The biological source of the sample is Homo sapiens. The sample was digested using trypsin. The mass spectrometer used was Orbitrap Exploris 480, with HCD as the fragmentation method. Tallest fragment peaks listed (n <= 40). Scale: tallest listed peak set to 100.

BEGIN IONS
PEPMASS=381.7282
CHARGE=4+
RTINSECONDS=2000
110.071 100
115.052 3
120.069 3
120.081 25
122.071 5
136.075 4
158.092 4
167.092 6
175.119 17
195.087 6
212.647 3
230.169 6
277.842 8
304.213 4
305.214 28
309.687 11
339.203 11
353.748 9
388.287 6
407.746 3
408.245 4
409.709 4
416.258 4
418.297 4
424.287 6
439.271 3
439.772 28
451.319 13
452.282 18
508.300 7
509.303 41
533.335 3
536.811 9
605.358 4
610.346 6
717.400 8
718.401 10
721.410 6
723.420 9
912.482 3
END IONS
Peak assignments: [(110.07, "imm(H)"), (120.08, "imm(F)"), (158.09, "y1-NH3"), (167.09, "int(GH-CO)"), (175.12, "y1"), (195.09, "int(GH)"), (305.21, "intact tag"), (339.20, "y6+++"), (353.75, "y3++"), (409.71, "b5++"), (424.29, "a1"), (439.77, "y5++"), (452.28, "b1"), (508.30, "y6++"), (509.30, "b2"), (536.81, "y7++"), (605.36, "int(GDK[TMTpro])")]
Assignment: [TMTpro]-FGHGDK[TMTpro]VR, probability 99%
Intensity explained: 71%
Protein: Complement C2 (C2, P06681)
Species: Homo sapiens